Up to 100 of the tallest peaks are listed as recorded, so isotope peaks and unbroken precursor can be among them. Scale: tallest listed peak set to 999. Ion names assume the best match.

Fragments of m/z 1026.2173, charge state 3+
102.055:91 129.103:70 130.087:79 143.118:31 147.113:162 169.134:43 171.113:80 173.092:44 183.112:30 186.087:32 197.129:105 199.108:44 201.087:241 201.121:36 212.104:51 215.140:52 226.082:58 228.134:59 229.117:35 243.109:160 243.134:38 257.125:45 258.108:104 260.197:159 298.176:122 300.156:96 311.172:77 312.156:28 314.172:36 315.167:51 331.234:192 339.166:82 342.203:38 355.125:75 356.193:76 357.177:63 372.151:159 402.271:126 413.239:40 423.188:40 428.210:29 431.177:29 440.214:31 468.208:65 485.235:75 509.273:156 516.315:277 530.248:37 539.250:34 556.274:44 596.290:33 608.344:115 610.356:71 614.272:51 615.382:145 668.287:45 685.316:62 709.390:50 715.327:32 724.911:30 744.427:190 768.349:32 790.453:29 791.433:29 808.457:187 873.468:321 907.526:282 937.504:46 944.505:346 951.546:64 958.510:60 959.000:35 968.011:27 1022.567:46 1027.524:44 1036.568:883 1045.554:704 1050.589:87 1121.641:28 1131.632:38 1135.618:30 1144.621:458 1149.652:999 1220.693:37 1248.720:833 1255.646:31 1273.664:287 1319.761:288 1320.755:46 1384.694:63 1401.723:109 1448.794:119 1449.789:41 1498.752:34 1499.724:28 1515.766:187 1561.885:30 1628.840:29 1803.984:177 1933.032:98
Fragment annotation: nothing assigned
Match: no confident match
Observed mass: 3075.630 Da

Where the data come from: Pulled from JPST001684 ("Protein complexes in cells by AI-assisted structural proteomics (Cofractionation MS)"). Sample organism: Bacillus subtilis subsp. subtilis str. 168. Sample conditions: strain: 168. The protease here was trypsin. Mass spectrometer used: Q Exactive.